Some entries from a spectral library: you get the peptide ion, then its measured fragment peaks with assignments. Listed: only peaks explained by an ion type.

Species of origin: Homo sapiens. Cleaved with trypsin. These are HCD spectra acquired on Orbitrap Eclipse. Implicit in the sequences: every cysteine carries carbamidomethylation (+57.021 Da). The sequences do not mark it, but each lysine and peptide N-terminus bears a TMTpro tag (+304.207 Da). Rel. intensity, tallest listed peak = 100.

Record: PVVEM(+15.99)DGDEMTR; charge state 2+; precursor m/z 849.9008
158.0918 (2) = y1-NH3+; 175.1183 (11) = y1+; 259.1393 (8) = y2-NH3+; 276.1657 (2) = y2+; 305.2135 (13) = cleaved tag
374.2711 (2) = a1+; 390.1790 (2) = y3-NH3+; 407.2059 (9) = y3+; 473.3394 (11) = a2+; 501.3342 (19) = b2+
518.2374 (2) = y4-H2O+; 536.2482 (40) = y4+; 572.4075 (8) = a3+; 600.4025 (15) = b3+; 701.4491 (4) = a4+
708.2958 (58) = y6+; 729.4445 (12) = b4+; 806.2955 (1) = y7-NH3+; 812.4810 (2) = b5-CH4SO+; 817.9020 (100) = prec-CH4SO++
823.3228 (6) = y7+; 840.8966 (2) = prec-H2O++; 906.3589 (11) = y8-CH4SO+; 927.5071 (8) = b6-CH4SO+; 991.5040 (2) = b6+
1035.4001 (8) = y9-CH4SO+; 1099.5549 (6) = b8-CH4SO+; 1134.4684 (10) = y10-CH4SO+; 1163.5529 (2) = b8+; 1198.4668 (2) = y10+
1228.5968 (4) = b9-CH4SO+; 1233.5360 (5) = y11-CH4SO+; 1405.6351 (5) = b10-H2O+
Conf.: 99%

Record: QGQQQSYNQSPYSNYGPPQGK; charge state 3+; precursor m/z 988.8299
136.0755 (33) = immonium Y; 348.1552 (30) = internal SPY; 367.2296 (41) = y4++; 380.1913 (18) = internal GPPQ; 415.7562 (100) = y5++
433.2726 (72) = b1+; 451.3198 (30) = y1+; 490.2938 (18) = b2+; 508.3405 (75) = y2+; 590.3600 (20) = a3+
618.3523 (26) = b3+; 625.2585 (20) = internal PYSNY; 733.4509 (50) = y4+; 746.4122 (63) = b4+; 830.5043 (69) = y5+
874.4692 (64) = b5+; 887.5270 (38) = y6+
Conf.: 99%